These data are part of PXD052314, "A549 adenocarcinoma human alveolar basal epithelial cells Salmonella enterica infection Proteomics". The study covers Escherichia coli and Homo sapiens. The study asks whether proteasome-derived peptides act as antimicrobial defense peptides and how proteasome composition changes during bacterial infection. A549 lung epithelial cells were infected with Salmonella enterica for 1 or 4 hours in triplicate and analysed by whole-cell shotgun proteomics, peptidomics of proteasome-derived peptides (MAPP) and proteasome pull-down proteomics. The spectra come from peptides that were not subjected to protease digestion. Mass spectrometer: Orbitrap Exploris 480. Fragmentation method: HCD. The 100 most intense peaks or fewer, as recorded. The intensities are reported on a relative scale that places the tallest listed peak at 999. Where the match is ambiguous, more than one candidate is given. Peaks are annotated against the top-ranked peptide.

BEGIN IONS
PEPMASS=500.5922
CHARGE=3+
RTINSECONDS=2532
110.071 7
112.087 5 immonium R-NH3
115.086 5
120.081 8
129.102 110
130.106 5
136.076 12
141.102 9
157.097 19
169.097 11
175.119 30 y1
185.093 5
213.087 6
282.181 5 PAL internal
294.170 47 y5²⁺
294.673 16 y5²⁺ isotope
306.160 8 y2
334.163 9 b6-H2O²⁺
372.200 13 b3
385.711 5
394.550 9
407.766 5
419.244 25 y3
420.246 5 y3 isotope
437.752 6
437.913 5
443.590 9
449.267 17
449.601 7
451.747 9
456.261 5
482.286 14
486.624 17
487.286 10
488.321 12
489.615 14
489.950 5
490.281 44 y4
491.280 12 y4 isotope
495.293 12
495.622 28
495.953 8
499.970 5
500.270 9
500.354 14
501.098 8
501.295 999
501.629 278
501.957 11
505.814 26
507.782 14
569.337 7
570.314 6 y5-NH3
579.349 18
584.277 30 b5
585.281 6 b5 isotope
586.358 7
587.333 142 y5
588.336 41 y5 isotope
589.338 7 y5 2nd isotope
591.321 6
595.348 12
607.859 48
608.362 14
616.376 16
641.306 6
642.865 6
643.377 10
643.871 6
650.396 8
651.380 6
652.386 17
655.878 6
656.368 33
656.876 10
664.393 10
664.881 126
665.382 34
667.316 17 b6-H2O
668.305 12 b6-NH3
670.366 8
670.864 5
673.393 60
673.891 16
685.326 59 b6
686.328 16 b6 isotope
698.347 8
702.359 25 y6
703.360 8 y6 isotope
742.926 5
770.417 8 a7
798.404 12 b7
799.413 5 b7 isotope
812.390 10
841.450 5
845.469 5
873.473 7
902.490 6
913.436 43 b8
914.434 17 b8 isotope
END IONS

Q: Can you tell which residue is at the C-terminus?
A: Arginine (R)

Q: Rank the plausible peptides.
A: TNRPDTLDPALMR
P(correct): 99%
Runners-up: none